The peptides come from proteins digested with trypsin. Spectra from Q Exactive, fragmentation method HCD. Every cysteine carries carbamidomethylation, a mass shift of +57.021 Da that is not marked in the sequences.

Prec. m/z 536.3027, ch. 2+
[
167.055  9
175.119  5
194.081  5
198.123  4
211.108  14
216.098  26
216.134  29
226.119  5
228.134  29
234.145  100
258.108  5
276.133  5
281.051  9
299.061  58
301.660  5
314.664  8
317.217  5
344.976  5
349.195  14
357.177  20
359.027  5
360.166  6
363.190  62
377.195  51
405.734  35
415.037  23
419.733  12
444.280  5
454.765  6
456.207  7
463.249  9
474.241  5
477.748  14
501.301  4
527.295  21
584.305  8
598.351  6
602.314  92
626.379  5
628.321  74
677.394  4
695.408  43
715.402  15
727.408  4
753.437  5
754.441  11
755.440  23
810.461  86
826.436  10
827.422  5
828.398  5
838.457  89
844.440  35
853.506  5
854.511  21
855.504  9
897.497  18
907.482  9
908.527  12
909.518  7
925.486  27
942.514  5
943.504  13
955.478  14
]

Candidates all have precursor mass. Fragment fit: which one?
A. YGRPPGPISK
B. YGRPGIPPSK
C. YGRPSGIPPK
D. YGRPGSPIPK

A, sequence YGRPPGPISK.

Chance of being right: 0.99
Assigned peaks: y2 (234.15) | y4 (444.28) | y5 (501.30) | y6 (598.35) | y7 (695.41) | y9 (908.53) | y9(2+) (454.77) | b3 (377.20) | b4 (474.24) | b6 (628.32) | b6(2+) (314.66) | b7(2+) (363.19) | b8 (838.46) | b8(2+) (419.73) | b9 (925.49) | b9(2+) (463.25) | y2-H2O (216.13) | y7-H2O (677.39) | b3-NH3 (360.17) | b9-H2O (907.48) | a3 (349.20) | a8 (810.46) | a9 (897.50) | p-H2O(2+) (527.30)
Looks chimeric with: VQEIPQTEK [z=2] - b2 (228.13) | b3 (357.18) | y5 (602.31) | y6 (715.40) | y7 (844.44)